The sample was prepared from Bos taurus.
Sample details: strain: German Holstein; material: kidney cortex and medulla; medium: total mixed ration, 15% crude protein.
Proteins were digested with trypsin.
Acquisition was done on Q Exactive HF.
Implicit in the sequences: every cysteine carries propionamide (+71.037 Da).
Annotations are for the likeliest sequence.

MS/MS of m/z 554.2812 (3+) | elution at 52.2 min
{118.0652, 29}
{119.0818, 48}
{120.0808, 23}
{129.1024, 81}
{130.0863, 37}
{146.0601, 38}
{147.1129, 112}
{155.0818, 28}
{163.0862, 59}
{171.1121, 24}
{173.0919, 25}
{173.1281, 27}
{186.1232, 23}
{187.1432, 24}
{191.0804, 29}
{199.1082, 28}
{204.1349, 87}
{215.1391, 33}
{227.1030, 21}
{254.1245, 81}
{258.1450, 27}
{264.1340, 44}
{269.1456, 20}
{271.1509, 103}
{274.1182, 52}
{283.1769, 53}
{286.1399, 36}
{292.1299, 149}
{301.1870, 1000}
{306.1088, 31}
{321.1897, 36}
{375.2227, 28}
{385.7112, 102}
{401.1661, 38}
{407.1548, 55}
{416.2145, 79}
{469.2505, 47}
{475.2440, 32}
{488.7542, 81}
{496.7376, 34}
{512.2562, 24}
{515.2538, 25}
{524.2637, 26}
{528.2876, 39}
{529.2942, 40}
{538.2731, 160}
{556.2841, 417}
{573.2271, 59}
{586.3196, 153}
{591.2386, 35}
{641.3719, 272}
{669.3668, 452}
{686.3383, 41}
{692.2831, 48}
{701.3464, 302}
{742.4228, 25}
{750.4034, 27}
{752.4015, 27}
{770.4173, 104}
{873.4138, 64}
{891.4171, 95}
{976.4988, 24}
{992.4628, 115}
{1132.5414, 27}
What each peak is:
y1 +K	147.1129
y2 +G	204.1349
y3 +P	301.1870
y4 +D	416.2145
y5 +L	529.2942
y6 +G	586.3196
y7 +D	701.3464
y8 +W(kyn)	891.4171
y9 +T	992.4628
y9++	496.7376
b2 +NR	271.1509
b4 +PT	469.2505
b5 +S	556.2841
b6 +I	669.3668
b7 +T	770.4173
b7++	385.7112
b10 +W(kyn)DG	1132.5414
y1-H2O	129.1024
y1-NH3	130.0863
y2-H2O	186.1232
y3-H2O	283.1769
y8-H2O	873.4138
b2-NH3	254.1245
b5-H2O	538.2731
b7-H2O	752.4015
a5	528.2876
a6	641.3719
a7	742.4228
internal PG	155.0818
internal GL	171.1121
internal IT-CO	187.1432
internal PT	199.1082
internal IT	215.1391
internal TW(kyn)-CO	264.1340
internal TW(kyn)-H2O	274.1182
internal PTS	286.1399
internal TW(kyn)	292.1299
internal W(kyn)D	306.1088
internal DGLD	401.1661
internal TW(kyn)D	407.1548
Assignment: NRPTSITW(kyn)DGLDPGK [strong, 90%]
Calculated monoisotopic mass: 1659.8216 Da; Mass error: +0.1 ppm; Matched intensity: 85%; Source protein: Phosphatidylethanolamine-binding protein 1 (PEBP1, P13696); Species: Bos taurus; Observed mass: 1659.822 Da; Residues the ladder does not order: N1-R2, P3-T4